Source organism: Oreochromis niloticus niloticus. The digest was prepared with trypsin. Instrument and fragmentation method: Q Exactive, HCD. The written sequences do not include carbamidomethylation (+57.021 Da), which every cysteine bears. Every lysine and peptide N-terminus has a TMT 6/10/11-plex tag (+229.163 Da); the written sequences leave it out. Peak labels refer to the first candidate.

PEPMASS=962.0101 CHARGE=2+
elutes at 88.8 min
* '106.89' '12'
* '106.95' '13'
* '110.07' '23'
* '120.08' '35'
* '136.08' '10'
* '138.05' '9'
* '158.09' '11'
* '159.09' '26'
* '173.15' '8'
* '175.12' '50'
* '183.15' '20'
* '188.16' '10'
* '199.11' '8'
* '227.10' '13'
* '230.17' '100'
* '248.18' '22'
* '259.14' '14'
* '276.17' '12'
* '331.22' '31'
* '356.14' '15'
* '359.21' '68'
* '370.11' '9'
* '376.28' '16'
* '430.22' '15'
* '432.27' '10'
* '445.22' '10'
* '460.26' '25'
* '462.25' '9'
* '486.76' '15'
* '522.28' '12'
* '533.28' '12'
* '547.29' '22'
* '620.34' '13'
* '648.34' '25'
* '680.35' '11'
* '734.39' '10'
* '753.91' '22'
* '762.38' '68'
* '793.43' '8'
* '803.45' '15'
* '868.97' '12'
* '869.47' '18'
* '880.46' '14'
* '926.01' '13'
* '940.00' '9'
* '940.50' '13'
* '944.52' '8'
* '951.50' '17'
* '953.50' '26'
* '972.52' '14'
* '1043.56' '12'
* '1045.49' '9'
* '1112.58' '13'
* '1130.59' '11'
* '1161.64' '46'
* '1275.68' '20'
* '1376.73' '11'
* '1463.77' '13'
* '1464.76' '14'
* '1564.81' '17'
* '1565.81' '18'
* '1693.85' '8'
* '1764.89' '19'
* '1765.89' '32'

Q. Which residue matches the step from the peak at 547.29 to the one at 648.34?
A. Delta = 101.05; match: threonine (T) (residue mass 101.05).

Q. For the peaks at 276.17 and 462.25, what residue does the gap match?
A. Measured gap 186.08 versus residue mass 186.08: a match to tryptophan (W).

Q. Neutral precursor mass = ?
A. 1922.006 Da = 2 × (m/z − 1.00728).

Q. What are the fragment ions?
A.
- 120.08: Imm-F
- 158.09: y1-NH3
- 159.09: Imm-W
- 175.12: y1
- 230.17: whole tag
- 259.14: y2-NH3
- 276.17: y2
- 331.22: a1
- 359.21: b1
- 432.27: a2
- 445.22: y3-NH3
- 460.26: b2
- 462.25: y3
- 533.28: y4
- 547.29: b3
- 620.34: a4
- 648.34: b4
- 680.35: y5
- 734.39: a5
- 762.38: b5
- 793.43: y6
- 880.46: y7
- 944.52: a7
- 951.50: y8
- 953.50: precursor-NH3 2+
- 972.52: b7
- 1043.56: b8
- 1112.58: b9-H2O
- 1130.59: b9
- 1161.64: y10
- 1275.68: y11
- 1376.73: y12
- 1463.77: y13
- 1464.76: y13 isotope
- 1564.81: y14
- 1565.81: y14 isotope

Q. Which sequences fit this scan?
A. ETSTNPIASIFAWTR (99%)

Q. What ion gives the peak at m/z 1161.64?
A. The ion y10 accounts for m/z 1161.64: the last 10 residues (PIASIFAWTR), charge 1+.